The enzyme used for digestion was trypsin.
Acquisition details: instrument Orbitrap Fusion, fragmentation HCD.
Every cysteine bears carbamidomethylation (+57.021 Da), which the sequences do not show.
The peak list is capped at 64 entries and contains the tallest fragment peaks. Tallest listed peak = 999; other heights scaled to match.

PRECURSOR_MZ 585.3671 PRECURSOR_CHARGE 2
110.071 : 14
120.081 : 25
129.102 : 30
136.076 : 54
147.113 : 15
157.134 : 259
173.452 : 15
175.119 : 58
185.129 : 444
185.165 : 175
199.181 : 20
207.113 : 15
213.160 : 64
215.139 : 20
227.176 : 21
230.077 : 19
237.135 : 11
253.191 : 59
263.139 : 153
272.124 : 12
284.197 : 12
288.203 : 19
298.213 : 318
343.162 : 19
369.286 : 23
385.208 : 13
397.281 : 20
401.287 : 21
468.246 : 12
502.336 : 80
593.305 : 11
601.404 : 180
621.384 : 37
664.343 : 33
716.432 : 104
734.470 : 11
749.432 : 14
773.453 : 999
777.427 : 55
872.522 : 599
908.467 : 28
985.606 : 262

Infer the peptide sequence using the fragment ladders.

The uncharged mass of the precursor at m/z 585.3671 (2+) is 1168.720 Da.

With water plus a proton (19.018) as the starting point, the y ladder from the C-terminus reads:
y1 175.119: +156.101 = R
y2 288.203: +113.084 = L/I
y3 401.287: +113.084 = L/I
y4 502.336: +101.049 = T
y5 601.404: +99.068 = V
y6 716.432: +115.028 = D
y7 773.453: +57.021 = G
y8 872.522: +99.069 = V
y9 985.606: +113.084 = L/I
What is left from the last y ion to MH+: 184.12 = tentatively A + L/I, order unknown

Here is the b series, read from the N-terminus and starting from a proton (1.007):
b2 185.129: +184.122 = tentatively A + L/I, order unknown
b3 298.213: +113.084 = L/I
b4 397.281: +99.068 = V

Putting the steps together: {184.122}LVGDVTLLR. This is not a full sequence. Each L may be isoleucine.

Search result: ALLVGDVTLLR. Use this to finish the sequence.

AL accounts for the 184.122 gap (calc. 184.121).
Peptide mass: 1168.718 Da (calculated).

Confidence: firm
Assignments: a2+ 157.13; y1+ 175.12; b2+ 185.13; internal LV-CO 185.17; internal LL-CO 199.18; internal LV 213.16; internal TL 215.14; internal LL 227.18; internal VGD 272.12; y2+ 288.20; b3+ 298.21; a4+ 369.29; internal LVGD 385.21; b4+ 397.28; y3+ 401.29; y4+ 502.34; y5+ 601.40; y6+ 716.43; y7+ 773.45; y8+ 872.52; y9+ 985.61